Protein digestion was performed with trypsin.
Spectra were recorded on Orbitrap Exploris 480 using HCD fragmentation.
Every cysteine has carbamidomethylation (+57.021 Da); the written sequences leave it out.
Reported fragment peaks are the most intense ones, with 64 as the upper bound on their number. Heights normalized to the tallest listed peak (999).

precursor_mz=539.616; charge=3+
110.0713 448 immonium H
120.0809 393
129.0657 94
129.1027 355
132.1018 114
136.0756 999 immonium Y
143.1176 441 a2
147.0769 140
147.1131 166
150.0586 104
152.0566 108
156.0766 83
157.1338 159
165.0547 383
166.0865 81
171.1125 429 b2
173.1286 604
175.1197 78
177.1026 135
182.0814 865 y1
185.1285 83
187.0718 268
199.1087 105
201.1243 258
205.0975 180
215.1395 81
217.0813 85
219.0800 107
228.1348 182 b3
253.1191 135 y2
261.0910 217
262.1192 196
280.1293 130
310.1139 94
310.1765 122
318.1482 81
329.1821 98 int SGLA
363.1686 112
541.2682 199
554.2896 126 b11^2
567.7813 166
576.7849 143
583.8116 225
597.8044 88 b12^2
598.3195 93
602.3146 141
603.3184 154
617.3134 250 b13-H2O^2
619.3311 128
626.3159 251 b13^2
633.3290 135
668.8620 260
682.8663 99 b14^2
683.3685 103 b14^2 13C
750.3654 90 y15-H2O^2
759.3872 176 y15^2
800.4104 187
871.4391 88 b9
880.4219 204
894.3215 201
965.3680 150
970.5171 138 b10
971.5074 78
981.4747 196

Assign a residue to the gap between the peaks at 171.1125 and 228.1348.
gap=57.0223; residue=glycine (G); residue mass=57.0215

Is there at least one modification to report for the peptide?
No.

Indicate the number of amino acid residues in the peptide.
Number of residues: 16.

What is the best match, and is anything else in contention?
VAGASEKDIVHSGLAY
Estimated probability: 0.99
Next best: none close

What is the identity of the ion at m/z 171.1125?
It is b2 at m/z 171.1125: the first 2 residues (VA), charge 1+.

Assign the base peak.
m/z 136.0756, ion immonium Y, the immonium ion of tyrosine.

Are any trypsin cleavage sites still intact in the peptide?
No cut occurred after K7, so the count is 1.